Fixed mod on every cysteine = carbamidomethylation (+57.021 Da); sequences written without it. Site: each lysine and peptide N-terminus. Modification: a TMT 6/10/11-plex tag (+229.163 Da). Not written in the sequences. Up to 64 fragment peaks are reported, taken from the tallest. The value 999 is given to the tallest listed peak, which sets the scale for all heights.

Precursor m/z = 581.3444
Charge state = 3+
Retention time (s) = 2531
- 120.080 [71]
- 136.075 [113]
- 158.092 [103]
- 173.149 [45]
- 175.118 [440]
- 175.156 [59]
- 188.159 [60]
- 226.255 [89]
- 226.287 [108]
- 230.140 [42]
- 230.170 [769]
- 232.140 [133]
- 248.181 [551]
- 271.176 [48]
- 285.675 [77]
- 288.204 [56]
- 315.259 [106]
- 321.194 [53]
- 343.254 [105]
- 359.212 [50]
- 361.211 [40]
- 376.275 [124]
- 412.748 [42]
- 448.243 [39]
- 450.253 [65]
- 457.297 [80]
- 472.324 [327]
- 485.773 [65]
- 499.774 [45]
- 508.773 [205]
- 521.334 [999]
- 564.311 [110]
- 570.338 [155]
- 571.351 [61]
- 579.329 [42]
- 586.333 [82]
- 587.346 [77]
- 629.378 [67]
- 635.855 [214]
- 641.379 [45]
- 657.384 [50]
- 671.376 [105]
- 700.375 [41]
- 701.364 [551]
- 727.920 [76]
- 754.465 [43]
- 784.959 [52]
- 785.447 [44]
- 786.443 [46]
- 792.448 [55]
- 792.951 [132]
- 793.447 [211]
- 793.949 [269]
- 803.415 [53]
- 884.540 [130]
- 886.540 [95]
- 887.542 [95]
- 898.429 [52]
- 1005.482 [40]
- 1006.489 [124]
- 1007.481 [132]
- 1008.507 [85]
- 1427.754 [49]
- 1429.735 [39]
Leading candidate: INEDPKDALLR
Posterior probability: 99%
Chemical formula: C71[13C]8H134N18[15N]2O23 | Theoretical neutral mass: 1741.0140 Da | Precursor mass error: -1.5 ppm | Cleavages seen: 9 of 10 | Observed mass: 1741.011 Da
Peak assignments: 158.092 (y(1)-NH3) | 175.118 (y(1)) | 230.170 (intact tag) | 271.176 (y(2)-NH3) | 288.204 (y(2)) | 315.259 (a(1)) | 343.254 (b(1)) | 457.297 (b(2)) | 472.324 (y(4)) | 521.334 (y(7)++) | 570.338 (y(8)-NH3++) | 586.333 (b(3)) | 587.346 (y(5)) | 635.855 (b(7)++) | 641.379 (int PKDA) | 671.376 (b(8)++) | 701.364 (b(4)) | 727.920 (b(9)++) | 754.465 (int PKDAL)

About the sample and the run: Sample: Homo sapiens. The sample: strain: SaOS-2; material: osteosarcoma cells; tmt mix: MST4 overexpression and empty vector control, three replicates each. Proteolytic enzyme: trypsin. Precursors were fragmented using HCD; instrument: Orbitrap Fusion.